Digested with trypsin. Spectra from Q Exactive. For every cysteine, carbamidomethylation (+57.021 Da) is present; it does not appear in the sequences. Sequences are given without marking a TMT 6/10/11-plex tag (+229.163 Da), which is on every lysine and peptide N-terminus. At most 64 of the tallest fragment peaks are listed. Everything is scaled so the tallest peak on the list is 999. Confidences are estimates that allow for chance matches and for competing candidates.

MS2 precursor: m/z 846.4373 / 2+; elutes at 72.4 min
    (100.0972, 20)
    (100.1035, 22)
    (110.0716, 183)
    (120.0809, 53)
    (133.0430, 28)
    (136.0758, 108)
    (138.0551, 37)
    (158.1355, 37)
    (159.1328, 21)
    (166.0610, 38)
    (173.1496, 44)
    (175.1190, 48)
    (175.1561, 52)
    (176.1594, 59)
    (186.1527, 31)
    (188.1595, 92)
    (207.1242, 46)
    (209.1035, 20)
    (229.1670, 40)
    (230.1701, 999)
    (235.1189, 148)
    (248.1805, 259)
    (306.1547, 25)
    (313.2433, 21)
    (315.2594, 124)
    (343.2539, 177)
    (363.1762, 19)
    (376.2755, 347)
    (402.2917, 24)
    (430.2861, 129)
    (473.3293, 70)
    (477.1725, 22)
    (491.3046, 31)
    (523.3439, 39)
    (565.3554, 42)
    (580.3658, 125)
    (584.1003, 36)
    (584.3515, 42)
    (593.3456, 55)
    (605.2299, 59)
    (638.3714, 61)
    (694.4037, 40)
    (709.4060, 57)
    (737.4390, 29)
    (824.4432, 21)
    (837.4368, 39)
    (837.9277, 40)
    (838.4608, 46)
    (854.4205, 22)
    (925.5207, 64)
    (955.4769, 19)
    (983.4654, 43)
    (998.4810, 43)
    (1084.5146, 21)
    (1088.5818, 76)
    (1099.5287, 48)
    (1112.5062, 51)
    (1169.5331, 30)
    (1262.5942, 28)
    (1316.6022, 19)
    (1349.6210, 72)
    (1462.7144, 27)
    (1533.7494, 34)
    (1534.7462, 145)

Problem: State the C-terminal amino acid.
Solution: Lysine, written K.

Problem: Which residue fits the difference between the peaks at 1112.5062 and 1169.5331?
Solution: The spacing of 57.0269 matches glycine (G), whose residue mass is 57.0215.

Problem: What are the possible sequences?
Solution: LSYTCEEGFK
Confidence: high
Lower-ranked matches: n/a

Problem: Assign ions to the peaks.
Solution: {"y1": 376.2755, "y2": 523.3439, "y3": 580.3658, "y4": 709.4060, "y6": 998.4810, "y7": 1099.5287, "y8": 1262.5942, "y9": 1349.6210, "b1": 343.2539, "b2": 430.2861, "b3": 593.3456, "b4": 694.4037, "b5": 854.4205, "b6": 983.4654, "b7": 1112.5062, "b8": 1169.5331, "b9": 1316.6022, "a1": 315.2594, "a2": 402.2917, "a3": 565.3554, "a6": 955.4769, "a7": 1084.5146, "parent-H2O++": 837.4368, "parent-NH3++": 837.9277, "Imm-F": 120.0809, "Imm-C(cam)": 133.0430, "Imm-Y": 136.0758, "cleaved tag": 230.1701}

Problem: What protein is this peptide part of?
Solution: LOC790886 protein (LOC790886, A6QPD4), residues 181 to 190.

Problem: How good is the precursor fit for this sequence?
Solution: Against the calculated m/z of 846.4394, the error is -2.5 ppm.

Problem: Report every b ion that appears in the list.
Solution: b1, b2, b3, b4, b5, b6, b7, b8 and b9.

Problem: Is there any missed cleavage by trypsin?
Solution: None.